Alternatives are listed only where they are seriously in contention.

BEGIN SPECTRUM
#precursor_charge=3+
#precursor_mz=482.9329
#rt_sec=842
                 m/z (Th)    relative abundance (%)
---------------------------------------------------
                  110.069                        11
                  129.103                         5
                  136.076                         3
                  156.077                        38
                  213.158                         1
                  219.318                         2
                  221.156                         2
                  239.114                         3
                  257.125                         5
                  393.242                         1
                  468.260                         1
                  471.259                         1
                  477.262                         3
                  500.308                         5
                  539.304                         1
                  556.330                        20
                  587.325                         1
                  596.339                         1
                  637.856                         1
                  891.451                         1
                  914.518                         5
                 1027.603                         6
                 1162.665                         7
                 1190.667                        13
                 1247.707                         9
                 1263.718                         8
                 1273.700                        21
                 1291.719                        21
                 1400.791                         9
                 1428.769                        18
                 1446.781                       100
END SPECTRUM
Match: RRKDTKEIYTH
Confidence in the match: very high
Formula: C62H103N21O19; Theoretical neutral mass: 1445.7739 Da; Explained intensity: 80%; Source protein: Guanine nucleotide-binding protein G(i) subunit alpha-3 (GNAI3, P08754)
Labelled peaks: 1446.781 parent+, 156.077 y1+, 1273.700 b10-H2O+, 1291.719 b10+, 556.330 b4+, 1190.667 b9+, 1263.718 a10+, 1162.665 a9+, 1027.603 b8+, 914.518 b7+, 257.125 y2+, 239.114 y2-H2O+, 477.262 parent-NH3+++, 136.076 immonium Y, 221.156 b3++, 891.451 y7+, 587.325 b9-NH3++, 539.304 b4-NH3+, 393.242 b6++

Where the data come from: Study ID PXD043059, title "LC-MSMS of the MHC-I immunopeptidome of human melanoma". Sample: Homo sapiens. No protease was added before measurement. MS used: orbitrap.